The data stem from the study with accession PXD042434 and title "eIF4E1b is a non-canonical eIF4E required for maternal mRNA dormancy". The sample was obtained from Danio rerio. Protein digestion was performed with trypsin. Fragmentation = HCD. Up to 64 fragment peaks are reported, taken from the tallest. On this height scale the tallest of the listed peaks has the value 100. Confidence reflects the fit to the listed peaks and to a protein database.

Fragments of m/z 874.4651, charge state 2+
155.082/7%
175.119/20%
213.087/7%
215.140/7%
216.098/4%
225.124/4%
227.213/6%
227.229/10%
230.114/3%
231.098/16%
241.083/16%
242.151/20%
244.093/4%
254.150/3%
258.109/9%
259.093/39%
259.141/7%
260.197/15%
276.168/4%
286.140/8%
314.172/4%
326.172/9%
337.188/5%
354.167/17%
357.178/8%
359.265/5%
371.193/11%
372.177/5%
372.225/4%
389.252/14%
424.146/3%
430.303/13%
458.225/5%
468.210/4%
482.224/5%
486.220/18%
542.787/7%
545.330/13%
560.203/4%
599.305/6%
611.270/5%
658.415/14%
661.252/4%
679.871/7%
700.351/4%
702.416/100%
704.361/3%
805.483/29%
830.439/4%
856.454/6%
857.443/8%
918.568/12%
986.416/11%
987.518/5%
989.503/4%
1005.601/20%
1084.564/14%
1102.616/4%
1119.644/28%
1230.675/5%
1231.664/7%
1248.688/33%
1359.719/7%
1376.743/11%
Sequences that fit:
- EELQENSLFLDAVLK - 0.99
Precursor mass error: +6.7 ppm | Explained intensity: 54% | Cleavages seen: 12 of 14 | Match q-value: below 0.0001 | Protein match: Uridylate-specific endoribonuclease (si:dkey-222f8.3, B3DK73) | Taxon: Danio rerio
Interpreted peaks:
259.093 b2
1248.688 y11
805.483 y7
1119.644 y10
242.151 int. LQ
1005.601 y9
354.167 b3-H2O
231.098 a2
241.083 b2-H2O
260.197 y2
658.415 y6
545.330 y5
430.303 y4
918.568 y8
371.193 int. ELQ
1376.743 y12
258.109 int. QE
286.140 int. DAV
1359.719 y12-NH3
1231.664 y11-NH3
679.871 y12-H2O^2
372.177 b3
611.270 b5-H2O
1230.675 y11-H2O
359.265 y3
482.224 b4-H2O
244.093 int. EN
1102.616 y10-NH3
216.098 int. EN-CO
230.114 int. QE-CO